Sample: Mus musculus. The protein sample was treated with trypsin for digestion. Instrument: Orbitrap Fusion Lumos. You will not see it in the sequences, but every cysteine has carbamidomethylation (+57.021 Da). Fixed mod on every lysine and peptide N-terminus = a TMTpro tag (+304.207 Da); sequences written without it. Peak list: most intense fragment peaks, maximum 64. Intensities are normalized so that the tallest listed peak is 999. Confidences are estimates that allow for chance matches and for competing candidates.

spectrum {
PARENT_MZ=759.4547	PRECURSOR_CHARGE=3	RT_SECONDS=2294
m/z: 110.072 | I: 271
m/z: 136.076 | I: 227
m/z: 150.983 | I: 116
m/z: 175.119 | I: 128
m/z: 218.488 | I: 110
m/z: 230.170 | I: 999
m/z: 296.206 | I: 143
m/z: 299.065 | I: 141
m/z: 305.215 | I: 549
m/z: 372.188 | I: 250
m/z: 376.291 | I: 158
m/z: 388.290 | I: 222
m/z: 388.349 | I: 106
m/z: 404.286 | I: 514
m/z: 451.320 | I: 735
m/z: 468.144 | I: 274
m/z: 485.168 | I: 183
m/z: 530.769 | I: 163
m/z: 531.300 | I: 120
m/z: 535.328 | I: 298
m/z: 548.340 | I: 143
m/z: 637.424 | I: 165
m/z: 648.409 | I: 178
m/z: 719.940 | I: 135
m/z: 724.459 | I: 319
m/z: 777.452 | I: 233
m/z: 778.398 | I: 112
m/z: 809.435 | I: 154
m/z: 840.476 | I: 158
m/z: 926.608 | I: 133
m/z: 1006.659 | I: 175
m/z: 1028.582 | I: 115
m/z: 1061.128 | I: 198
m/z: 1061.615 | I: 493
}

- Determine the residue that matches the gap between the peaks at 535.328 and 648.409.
  Gap 113.081: leucine or isoleucine (L/I), residue mass 113.084.

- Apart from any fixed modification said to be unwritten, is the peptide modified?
  No modification to report.

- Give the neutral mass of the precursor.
  First m/z − 1.00728, then × 3: 2275.342 Da.

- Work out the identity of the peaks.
  451.320: y1 +K, 637.424: y3 +SV, 724.459: y4 +S, 404.286: b1 +V, 535.328: b2 +M, 648.409: b3 +I, 376.291: a1, 305.215: cleaved tag

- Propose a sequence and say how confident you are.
  VMIKEEVDSSVK (99%)

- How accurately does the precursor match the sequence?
  Calculated m/z 759.4499 implies an error of +6.3 ppm.

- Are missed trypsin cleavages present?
  The number of missed sites is 1: after K4.

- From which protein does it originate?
  SPATS2-like protein (Spats2l, Q91WJ7), residues 240 to 251.

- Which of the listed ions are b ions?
  b1, b2 and b3.